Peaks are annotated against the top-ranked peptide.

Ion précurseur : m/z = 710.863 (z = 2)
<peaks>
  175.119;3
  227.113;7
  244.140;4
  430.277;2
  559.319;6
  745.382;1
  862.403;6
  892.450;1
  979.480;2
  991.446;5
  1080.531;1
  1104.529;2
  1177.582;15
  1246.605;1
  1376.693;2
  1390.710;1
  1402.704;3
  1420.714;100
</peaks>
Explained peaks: y1 at 175.119, b2-NH3 at 227.113, b2 at 244.140, y4 at 430.277, y5 at 559.319, y7 at 745.382, b8 at 862.403, y8 at 892.450, y9 at 979.480, b9 at 991.446, y10 at 1080.531, b10 at 1104.529, y11 at 1177.582, b12 at 1246.605, prec at 1420.714
Best hit: SRPTSFADELAAR
Match confidence: high
Matched intensity: 96% | Backbone bonds with an ion: 9 of 12 | Precursor neutral mass: 1419.711 Da

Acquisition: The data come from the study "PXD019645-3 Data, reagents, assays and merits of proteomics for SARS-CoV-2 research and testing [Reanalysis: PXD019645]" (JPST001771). Recorded for this sample: material: cells. Protein cleavage by trypsin. Spectra from Orbitrap Fusion Lumos.